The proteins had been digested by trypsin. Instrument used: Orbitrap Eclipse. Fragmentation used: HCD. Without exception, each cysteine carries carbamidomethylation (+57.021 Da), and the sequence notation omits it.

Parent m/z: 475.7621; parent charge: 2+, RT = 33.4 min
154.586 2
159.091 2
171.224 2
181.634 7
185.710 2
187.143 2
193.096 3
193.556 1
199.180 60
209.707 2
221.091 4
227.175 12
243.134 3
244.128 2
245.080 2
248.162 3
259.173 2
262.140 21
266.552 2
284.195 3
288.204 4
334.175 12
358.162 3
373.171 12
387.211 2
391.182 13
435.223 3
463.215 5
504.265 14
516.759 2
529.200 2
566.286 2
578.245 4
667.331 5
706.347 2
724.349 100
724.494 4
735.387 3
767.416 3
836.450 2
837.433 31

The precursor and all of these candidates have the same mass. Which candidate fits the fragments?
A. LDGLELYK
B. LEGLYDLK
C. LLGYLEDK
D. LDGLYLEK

Option C. Count of matched b and y ions: 1 for A, 2 for B, 8 for C and 1 for D.

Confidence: 0.99
Labelled peaks:
y6 724.35
a2 199.18
y7 837.43
y2 262.14
y4 504.27
y3 391.18
int(LGY) 334.18
y3-H2O 373.17
b2 227.18
y5 667.33
int(GYLE) 463.22
int(GY) 221.09
int(LED) 358.16
int(GY-CO) 193.10
int(LE) 243.13
b3 284.20
y2-H2O 244.13